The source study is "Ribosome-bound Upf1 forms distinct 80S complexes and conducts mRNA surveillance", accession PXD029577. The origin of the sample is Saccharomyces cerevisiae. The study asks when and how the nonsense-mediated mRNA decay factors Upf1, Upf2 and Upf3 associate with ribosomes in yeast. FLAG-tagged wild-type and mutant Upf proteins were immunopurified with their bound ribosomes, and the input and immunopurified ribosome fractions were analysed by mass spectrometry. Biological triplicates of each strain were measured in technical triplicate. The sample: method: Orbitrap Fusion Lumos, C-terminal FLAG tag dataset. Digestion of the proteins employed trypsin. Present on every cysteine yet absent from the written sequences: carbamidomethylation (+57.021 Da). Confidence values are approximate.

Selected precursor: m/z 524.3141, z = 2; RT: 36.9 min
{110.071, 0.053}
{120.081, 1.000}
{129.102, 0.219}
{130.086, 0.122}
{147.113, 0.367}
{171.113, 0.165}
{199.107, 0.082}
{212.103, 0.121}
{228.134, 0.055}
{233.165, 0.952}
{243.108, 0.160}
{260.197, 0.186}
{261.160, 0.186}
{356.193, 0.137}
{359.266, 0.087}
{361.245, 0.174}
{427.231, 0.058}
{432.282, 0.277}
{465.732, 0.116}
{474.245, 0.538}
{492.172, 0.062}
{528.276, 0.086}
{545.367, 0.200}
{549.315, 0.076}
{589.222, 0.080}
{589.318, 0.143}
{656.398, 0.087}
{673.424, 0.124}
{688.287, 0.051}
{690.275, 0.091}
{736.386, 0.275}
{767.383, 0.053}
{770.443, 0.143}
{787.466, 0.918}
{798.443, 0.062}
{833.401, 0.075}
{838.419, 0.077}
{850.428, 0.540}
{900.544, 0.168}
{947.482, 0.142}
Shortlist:
* FLNQIATLK: 99%
PTMs: none
Chemical formula: C49H82N12O13
Theoretical neutral mass: 1046.6124 Da
Mass error: +1.2 ppm
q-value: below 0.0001
Species: Saccharomyces cerevisiae
Measured neutral mass: 1046.614 Da
Explained peaks: 147.113 is y1; 260.197 is y2; 361.245 is y3; 432.282 is y4; 545.367 is y5; 673.424 is y6; 787.466 is y7; 900.544 is y8; 261.160 is b2; 129.102 is y1-H2O; 130.086 is y1-NH3; 656.398 is y6-NH3; 770.443 is y7-NH3; 233.165 is a2; 228.134 is internal-LN; 243.108 is internal-NQ; 356.193 is internal-LNQ; 427.231 is internal-NQIA; 120.081 is imm. F
Probable second peptide in the scan: TPNFDDVLK, 2+, precursor 524.77. Ions: 199.107 is b2; 359.266 is y3; 589.318 is y5; 690.275 is b6; 736.386 is y6; 850.428 is y7; 947.482 is y8